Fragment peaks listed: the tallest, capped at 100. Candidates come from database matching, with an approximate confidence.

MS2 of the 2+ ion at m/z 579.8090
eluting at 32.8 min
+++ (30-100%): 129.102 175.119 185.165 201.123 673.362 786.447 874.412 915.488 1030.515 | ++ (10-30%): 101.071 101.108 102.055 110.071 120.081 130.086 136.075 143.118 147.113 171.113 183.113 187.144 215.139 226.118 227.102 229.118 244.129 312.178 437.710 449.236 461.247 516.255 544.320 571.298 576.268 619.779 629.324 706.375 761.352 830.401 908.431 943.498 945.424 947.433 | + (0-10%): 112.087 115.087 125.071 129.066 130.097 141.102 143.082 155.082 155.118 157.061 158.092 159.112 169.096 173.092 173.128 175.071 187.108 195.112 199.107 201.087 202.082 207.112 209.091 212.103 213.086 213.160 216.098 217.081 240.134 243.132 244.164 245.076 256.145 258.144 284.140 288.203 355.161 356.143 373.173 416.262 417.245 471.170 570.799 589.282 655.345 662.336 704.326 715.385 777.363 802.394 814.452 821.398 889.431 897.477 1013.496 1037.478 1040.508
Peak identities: 101.07 -> Imm-Q; 101.11 -> a1+; 102.06 -> Imm-E; 112.09 -> Imm-R-NH3; 158.09 -> y1-NH3+; 175.12 -> y1+; 226.12 -> b2-H2O+; 227.10 -> b2-NH3+; 244.13 -> b2+; 288.20 -> y2+; 355.16 -> b3-H2O+; 356.14 -> b3-NH3+; 373.17 -> b3+; 416.26 -> y3+; 544.32 -> y4+; 570.80 -> precursor-H2O++; 571.30 -> precursor-NH3++; 655.35 -> y5-H2O+; 673.36 -> y5+; 786.45 -> y6+; 897.48 -> y7-H2O+; 915.49 -> y7+; 1013.50 -> y8-NH3+; 1030.52 -> y8+
Potential peptides:
1) KDELEQQLR | 0.99
Mods: none
Molecular formula: C48H83N15O18
Error: -0.5 ppm
Backbone bonds with an ion: 8 of 8
Residues the ladder does not order: none

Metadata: Material from Drosophila melanogaster was analysed. The peptides come from proteins digested with trypsin. Fragmentation was carried out by HCD, with Q Exactive as the instrument.